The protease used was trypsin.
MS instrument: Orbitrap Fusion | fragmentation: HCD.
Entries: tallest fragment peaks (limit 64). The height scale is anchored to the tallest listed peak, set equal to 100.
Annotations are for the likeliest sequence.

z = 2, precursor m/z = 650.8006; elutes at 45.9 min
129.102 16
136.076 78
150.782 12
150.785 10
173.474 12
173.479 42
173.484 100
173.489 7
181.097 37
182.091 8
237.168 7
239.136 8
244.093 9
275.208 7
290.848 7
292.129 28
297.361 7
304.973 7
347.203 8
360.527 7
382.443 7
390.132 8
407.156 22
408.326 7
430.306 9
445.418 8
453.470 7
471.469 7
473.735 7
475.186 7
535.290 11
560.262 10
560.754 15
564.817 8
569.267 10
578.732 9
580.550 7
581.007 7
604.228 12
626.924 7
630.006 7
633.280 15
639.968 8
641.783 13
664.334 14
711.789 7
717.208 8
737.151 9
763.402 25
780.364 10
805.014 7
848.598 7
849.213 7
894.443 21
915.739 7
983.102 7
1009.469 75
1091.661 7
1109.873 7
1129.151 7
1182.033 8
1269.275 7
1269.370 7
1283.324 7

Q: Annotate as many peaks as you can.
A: immonium Y 136.076, y8 1009.469, b2 292.129, y6 763.402, b3 407.156, y7 894.443, y1-H2O 129.102, y9-NH3++ 560.754, y5 664.334, y4 535.290, y9-H2O++ 560.262, y9++ 569.267, b3-NH3 390.132, y2 275.208, internal DMVE 475.186

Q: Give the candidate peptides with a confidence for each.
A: YQDMVEEMKK, probability 99%

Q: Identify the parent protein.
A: 14-3-3-like protein (erb14, Q7X7A7), residues 23 to 32.